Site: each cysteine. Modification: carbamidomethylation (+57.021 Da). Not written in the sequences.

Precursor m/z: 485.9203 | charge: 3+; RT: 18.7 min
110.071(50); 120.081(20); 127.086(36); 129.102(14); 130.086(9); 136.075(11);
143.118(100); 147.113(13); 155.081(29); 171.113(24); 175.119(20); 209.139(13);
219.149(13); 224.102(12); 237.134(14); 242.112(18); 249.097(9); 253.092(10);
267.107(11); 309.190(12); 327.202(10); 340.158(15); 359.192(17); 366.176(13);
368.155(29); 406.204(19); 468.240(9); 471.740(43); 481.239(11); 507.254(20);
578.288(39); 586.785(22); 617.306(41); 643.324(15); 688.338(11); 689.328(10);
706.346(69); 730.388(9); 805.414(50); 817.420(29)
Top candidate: GLITEHVQATGSSR
Confidence: 90%
PTMs: none
Calculated monoisotopic mass: 1454.7478 Da
Precursor error: -6.0 ppm
Share of listed intensity explained: 63%
Bond coverage: 9 of 13
Residues whose order the peaks leave open: G1-L2, T4-E5, G11-S13
Annotation:
- 175.12: y1
- 406.20: y4
- 507.25: y5
- 578.29: y6
- 706.35: y7
- 805.41: y8
- 471.74: y9^2+
- 586.79: y11^2+
- 643.32: y12^2+
- 171.11: b2
- 688.34: y7-H2O
- 143.12: a2
- 209.14: HV-CO internal
- 237.13: HV internal
- 249.10: EH-H2O internal
- 267.11: EH internal
- 366.18: EHV internal
- 368.16: TEH internal
- 481.24: ITEH internal
- 110.07: H immonium

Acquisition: Proteins were cut into peptides with trypsin. Spectra were recorded on Q Exactive using HCD fragmentation.